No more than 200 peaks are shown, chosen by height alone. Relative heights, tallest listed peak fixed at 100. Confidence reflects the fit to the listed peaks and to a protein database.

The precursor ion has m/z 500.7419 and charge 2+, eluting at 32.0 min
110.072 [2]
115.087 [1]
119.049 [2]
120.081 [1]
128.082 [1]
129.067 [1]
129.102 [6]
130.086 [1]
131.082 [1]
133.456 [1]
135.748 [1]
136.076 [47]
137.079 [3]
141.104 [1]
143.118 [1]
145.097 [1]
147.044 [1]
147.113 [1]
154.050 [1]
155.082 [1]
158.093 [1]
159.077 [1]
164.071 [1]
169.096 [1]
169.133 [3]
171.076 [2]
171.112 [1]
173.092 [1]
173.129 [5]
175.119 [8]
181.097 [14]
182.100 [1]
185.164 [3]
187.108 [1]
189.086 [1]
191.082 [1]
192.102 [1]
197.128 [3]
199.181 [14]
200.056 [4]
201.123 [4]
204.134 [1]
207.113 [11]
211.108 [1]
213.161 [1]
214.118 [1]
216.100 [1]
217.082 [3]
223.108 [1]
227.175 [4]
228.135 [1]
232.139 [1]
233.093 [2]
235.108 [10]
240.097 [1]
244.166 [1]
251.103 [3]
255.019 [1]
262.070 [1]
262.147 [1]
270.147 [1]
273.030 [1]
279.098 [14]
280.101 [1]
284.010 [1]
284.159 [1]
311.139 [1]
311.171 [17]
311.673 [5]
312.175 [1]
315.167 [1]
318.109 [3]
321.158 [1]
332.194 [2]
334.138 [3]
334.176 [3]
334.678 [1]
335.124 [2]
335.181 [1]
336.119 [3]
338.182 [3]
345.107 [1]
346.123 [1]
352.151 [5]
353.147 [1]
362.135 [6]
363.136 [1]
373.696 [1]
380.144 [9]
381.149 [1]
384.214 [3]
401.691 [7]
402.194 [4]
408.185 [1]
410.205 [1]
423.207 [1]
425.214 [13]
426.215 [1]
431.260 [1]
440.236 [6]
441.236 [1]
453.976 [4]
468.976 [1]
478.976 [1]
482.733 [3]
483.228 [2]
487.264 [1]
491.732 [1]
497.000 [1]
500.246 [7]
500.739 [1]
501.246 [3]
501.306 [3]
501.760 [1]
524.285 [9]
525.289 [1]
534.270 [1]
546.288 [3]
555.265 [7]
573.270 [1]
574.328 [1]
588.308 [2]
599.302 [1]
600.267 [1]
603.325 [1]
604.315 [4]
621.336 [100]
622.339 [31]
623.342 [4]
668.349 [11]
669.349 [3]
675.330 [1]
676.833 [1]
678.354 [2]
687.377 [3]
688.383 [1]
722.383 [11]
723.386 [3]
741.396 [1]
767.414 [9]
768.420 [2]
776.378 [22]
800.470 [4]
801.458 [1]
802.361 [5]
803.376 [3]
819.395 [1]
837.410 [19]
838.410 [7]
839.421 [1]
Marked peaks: y1 +R (175.119), y2 +Y (338.182), y3 +S (425.214), y4 +V (524.285), y5 +P (621.336), y5^2 (311.171), y6 +T (722.383), y7 +N[+0.9840] (837.410), b2 +YN[+0.9840] (279.098), b3 +T (380.144), y1-NH3 (158.093), y2-NH3 (321.158), y3-NH3 (408.185), y5-H2O (603.325), y5-NH3 (604.315), y7-H2O (819.395), y7-H2O^2 (410.205), b2-NH3 (262.070), b3-H2O (362.135), a2 (251.103), a3 (352.151), prec-H2O^2 (491.732), prec^2 (500.739), internal VS-H2O (169.096), internal PV-CO (169.133), internal VS (187.108), internal N[+0.9840]T-CO (189.086), internal PV (197.128), internal N[+0.9840]T (217.082), internal PVS (284.159), immonium Y (136.076), immonium Y isotope (137.079), b2 isotope (280.101), y5^2 isotope (311.673), y5^2 2nd isotope (312.175), b3-H2O isotope (363.136), b3 isotope (381.149), y3 isotope (426.215), y4 isotope (525.289), y5 isotope (622.339), y5 2nd isotope (623.342), y6 isotope (723.386), y7 isotope (838.410)
Possible sequences: {"YN[+0.9840]TPVSYR": 0.99}
Formula: C45H65N11O15
Monoisotopic mass: 999.4662 Da
Cleavages seen: 7 of 7
Protein match: Long-chain-fatty-acid--CoA ligase ACSBG2 (ACSBG2, Q5FVE4)
Taxon: Homo sapiens

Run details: The sample was prepared from Homo sapiens. Proteolysis was carried out with trypsin. Precursor fragmentation: HCD.